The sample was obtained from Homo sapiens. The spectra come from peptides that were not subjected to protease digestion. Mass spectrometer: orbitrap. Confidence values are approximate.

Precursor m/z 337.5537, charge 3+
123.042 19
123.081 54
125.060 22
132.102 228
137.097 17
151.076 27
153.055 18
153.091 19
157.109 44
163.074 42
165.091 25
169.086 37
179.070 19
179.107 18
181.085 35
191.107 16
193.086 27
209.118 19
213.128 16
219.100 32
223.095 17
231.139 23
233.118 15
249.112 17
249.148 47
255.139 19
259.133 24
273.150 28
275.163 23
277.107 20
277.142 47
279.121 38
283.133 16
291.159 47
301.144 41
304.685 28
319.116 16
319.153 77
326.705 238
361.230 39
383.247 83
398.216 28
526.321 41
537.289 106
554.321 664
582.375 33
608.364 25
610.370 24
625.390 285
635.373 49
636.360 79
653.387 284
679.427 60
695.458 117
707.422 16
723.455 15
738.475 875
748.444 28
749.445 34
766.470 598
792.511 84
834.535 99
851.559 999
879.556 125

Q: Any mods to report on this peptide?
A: Modifications to report: none.

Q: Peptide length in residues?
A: It contains 9 residues.

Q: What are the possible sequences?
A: {"RPGSRVLLL": "firm"}

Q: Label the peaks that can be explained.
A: 851.559 is a(8); 738.475 is a(7); 554.321 is b(5); 766.470 is b(7); 625.390 is a(6); 653.387 is b(6); 132.102 is y(1); 879.556 is b(8); 537.289 is b(5)-NH3; 636.360 is b(6)-NH3; 635.373 is b(6)-H2O; 526.321 is a(5); 749.445 is b(7)-NH3; 398.216 is b(4); 610.370 is internal PGSRVL

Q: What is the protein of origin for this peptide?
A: C-X-C motif chemokine 16 (CXCL16, Q9H2A7), residues 6 to 14.

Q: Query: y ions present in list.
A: y1.

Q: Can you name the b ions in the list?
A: b4, b5, b6, b7 and b8.

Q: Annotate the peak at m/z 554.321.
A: mz=554.321; ion=b(5); description=the first 5 residues (RPGSR), charge 1+